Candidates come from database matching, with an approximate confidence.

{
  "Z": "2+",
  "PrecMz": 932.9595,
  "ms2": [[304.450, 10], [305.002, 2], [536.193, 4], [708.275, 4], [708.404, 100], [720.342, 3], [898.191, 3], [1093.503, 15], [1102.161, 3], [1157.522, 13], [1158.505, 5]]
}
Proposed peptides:
* FEAFIEGSFEEYLKR (60%)
* something else (40%)
Precursor neutral mass: 1863.904 Da
Fragment ions:
708.404 → y5
1157.522 → b10

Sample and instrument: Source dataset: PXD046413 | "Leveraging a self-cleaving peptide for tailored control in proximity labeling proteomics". Taxonomy: Homo sapiens. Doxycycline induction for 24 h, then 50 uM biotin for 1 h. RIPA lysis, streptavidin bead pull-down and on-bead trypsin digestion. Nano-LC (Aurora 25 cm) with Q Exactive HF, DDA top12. Recorded for this sample: material: cells; extract: streptavidin pull-down of biotinylated proteins. The protease used was trypsin. Spectrometer: Q Exactive HF. The software merged each recognised isotope cluster into one peak at charge 1.